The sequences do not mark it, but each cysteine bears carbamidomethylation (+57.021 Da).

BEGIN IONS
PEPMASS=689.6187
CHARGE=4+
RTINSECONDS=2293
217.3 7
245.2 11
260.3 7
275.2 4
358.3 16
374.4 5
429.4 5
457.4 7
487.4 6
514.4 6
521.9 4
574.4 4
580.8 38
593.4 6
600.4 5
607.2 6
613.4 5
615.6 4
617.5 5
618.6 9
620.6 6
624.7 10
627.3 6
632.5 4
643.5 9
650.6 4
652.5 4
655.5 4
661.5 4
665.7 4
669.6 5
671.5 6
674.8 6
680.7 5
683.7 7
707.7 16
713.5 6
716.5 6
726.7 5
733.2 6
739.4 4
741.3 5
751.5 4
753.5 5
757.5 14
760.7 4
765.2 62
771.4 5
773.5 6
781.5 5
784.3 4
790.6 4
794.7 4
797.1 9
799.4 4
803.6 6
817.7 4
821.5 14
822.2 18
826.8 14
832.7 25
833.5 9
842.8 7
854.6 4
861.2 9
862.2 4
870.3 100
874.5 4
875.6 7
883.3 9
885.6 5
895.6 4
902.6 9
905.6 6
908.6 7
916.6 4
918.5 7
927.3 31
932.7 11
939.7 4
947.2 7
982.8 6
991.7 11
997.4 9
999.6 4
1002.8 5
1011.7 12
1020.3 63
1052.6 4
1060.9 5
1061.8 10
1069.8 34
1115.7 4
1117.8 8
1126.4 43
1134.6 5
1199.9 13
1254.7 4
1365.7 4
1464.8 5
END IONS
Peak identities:
| m/z | ion |
|---|---|
| 260.3 | b_2 |
| 275.2 | y_2 |
| 374.4 | y_3 |
| 487.4 | y_4 |
| 580.8 | y_14 3+ |
| 624.7 | y_5 |
| 707.7 | y_11 2+ |
| 716.5 | b_6 |
| 753.5 | y_6 |
| 757.5 | b_19 3+ |
| 765.2 | y_12 2+ |
| 773.5 | b_7 |
| 821.5 | y_13 2+ |
| 861.2 | y_14-H2O 2+ |
| 870.3 | y_14 2+ |
| 902.6 | b_8 |
| 916.6 | y_7 |
| 927.3 | y_15 2+ |
| 1011.7 | y_17-H2O 2+ or y_8-H2O |
| 1020.3 | y_17 2+ |
| 1069.8 | y_18 2+ |
| 1126.4 | y_19 2+ or b_19-H2O 2+ |
| 1199.9 | y_20 2+ |
Candidates, best first:
#1 MKPFLVGEN(+0.98)PLDIDRLYEHLVQK (75%)
#2 MKPFLVGENPLDIDRLYEHLVQK selected as M+1 (10%)
#3 something unlisted (15%)
Measured neutral mass: 2754.446 Da

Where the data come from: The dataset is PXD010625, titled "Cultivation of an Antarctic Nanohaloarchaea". Sample conditions: run type: fraction series; organism: Candidatus Nanohaloarchaeum antarcticus with Halorubrum lacusprofundi (enrichment co-culture); material: cells (whole cell protein extract); extract: SDS-PAGE gel slice, in-gel trypsin digest; fraction: gel slice below 52 kDa. Enzyme: trypsin. What were the spectra measured on? Orbitrap Fusion Lumos. The fragment scans are low resolution (about ±0.5 m/z).